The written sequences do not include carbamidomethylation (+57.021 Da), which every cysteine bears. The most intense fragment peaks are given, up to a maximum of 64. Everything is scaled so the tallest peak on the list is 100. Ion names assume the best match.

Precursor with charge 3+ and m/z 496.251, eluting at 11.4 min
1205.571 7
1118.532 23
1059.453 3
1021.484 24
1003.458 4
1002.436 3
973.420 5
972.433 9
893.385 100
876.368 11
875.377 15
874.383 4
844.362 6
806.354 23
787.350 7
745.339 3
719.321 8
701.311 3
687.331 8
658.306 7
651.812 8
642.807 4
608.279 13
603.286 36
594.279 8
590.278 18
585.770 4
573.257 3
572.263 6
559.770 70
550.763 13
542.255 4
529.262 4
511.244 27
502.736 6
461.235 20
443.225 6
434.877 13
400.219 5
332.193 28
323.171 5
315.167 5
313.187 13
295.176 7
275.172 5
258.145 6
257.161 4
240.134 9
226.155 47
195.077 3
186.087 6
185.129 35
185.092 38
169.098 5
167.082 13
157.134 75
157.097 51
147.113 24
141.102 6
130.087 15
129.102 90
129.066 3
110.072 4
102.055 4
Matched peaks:
m/z 147.113: y1
m/z 275.172: y2
m/z 332.193: y3
m/z 461.235: y4
m/z 590.278: y5
m/z 719.321: y6
m/z 806.354: y7
m/z 893.385: y8
m/z 1021.484: y9
m/z 511.244: y9^2
m/z 1118.532: y10
m/z 559.770: y10^2
m/z 1205.571: y11
m/z 603.286: y11^2
m/z 651.812: y12^2
m/z 434.877: y12^3
m/z 687.331: y13^2
m/z 185.129: b2
m/z 129.102: y1-H2O
m/z 130.087: y1-NH3
m/z 257.161: y2-H2O
m/z 258.145: y2-NH3
m/z 315.167: y3-NH3
m/z 443.225: y4-H2O
m/z 572.263: y5-H2O
m/z 573.257: y5-NH3
m/z 701.311: y6-H2O
m/z 875.377: y8-H2O
m/z 502.736: y9-NH3^2
m/z 550.763: y10-H2O^2
m/z 594.279: y11-H2O^2
m/z 642.807: y12-H2O^2
m/z 157.134: a2
m/z 141.102: internal AP-CO
m/z 157.097: internal PS-CO
m/z 167.082: internal PS-H2O
m/z 169.098: internal AP
m/z 185.092: internal PS
m/z 186.087: internal GQ
m/z 226.155: internal PK
m/z 295.176: internal SPK-H2O
m/z 313.187: internal SPK
m/z 400.219: internal SPKS
m/z 529.262: internal PKSSE
m/z 658.306: internal PKSSEE
m/z 102.055: immonium E
Candidate sequences:
- IAPSPKSSEEEGQK, 99%
Calculated monoisotopic mass: 1485.7311 Da
Backbone bonds with an ion: 13 of 13
Precursor neutral mass: 1485.731 Da
Residues the ladder does not order: none

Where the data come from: Conditions of this sample: run type: standard. Dissociation method: HCD. Source: synthetic peptides.